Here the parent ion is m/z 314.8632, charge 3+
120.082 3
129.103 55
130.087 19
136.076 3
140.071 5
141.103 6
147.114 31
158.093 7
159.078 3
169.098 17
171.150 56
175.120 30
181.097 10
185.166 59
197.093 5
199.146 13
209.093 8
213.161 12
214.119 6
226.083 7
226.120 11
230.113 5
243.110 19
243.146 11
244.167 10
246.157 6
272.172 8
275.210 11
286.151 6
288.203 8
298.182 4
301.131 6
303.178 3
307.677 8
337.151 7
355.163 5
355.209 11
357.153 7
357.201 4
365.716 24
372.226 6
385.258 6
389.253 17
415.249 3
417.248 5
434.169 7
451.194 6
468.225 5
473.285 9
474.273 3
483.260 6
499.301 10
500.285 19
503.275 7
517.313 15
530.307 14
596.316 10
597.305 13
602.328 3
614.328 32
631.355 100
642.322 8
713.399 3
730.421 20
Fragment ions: 147.114 is y1 +K | 275.210 is y2 +K | 389.253 is y3 +N | 517.313 is y4 +Q | 631.355 is y5 +N | 730.421 is y6 +V | 365.716 is y6++ | 415.249 is y7++ +V | 213.161 is b2 +LV | 129.103 is y1-H2O | 130.087 is y1-NH3 | 372.226 is y3-NH3 | 499.301 is y4-H2O | 500.285 is y4-NH3 | 614.328 is y5-NH3 | 713.399 is y6-NH3 | 357.201 is y6-NH3++ | 185.166 is a2 | 171.150 is internal VV-CO | 199.146 is internal VV | 214.119 is internal VN | 243.110 is internal NQ | 243.146 is internal NK | 357.153 is internal NQN
First choice: LVVNQNKK
Est. probability: 0.99
Formula: C41H75N13O12
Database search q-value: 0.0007
Measured neutral mass: 941.568 Da

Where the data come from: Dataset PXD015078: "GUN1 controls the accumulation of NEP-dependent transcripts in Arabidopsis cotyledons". The specimen is from Arabidopsis thaliana. Sample details: strain: Col-0; genotype: wild type; material: seedlings (cotyledons); treatment: none (no lincomycin); time: 6 days after sowing; extract: soluble protein fraction. The protein sample was treated with trypsin for digestion. The data come from Q Exactive.